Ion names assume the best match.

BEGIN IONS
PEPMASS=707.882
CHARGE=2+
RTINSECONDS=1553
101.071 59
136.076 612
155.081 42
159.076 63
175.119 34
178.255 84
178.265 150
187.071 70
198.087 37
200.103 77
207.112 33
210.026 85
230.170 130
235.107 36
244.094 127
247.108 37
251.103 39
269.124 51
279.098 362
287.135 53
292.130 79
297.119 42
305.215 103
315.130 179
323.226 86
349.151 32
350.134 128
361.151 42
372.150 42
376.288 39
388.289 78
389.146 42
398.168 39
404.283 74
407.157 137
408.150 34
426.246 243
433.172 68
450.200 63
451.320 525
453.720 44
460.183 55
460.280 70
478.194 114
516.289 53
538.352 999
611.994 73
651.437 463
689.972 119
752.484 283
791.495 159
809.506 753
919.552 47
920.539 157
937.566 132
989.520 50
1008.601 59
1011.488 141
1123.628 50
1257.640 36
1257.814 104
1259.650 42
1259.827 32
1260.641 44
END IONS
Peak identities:
m/z 451.320: y1
m/z 538.352: y2
m/z 651.437: y3
m/z 752.484: y4
m/z 809.506: y5
m/z 937.566: y6
m/z 1008.601: y7
m/z 1123.628: y8
m/z 292.130: b3
m/z 407.157: b4
m/z 478.194: b5
m/z 791.495: y5-H2O
m/z 919.552: y6-H2O
m/z 920.539: y6-NH3
m/z 460.280: y6-H2O 2+
m/z 389.146: b4-H2O
m/z 460.183: b5-H2O
m/z 101.071: a2
m/z 450.200: a5
m/z 159.076: internal GT
m/z 187.071: internal DA
m/z 200.103: internal AQ
m/z 207.112: internal AY-CO
m/z 235.107: internal AY
m/z 251.103: internal YD-CO
m/z 269.124: internal QGT-H2O
m/z 279.098: internal YD
m/z 287.135: internal QGT
m/z 315.130: internal DAQ
m/z 350.134: internal AYD
m/z 372.150: internal DAQG
m/z 136.076: Y immonium
m/z 305.215: cleaved tag
Putative IDs:
#1 GAYDAQGTLSK[+304.2071]: very strong
PTMs: a TMTpro tag on K11; Formula: C55[13C]7H100N14[15N]2O21; Share of listed intensity explained: 73%; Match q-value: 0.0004; Observed mass: 1413.749 Da

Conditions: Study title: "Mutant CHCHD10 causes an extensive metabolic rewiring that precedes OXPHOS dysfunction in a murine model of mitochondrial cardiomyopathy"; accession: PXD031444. Source species: Mus musculus. Conditions of this sample: material: heart. Enzymatic digestion was performed using trypsin. Run on Orbitrap Fusion Lumos, fragmented with HCD.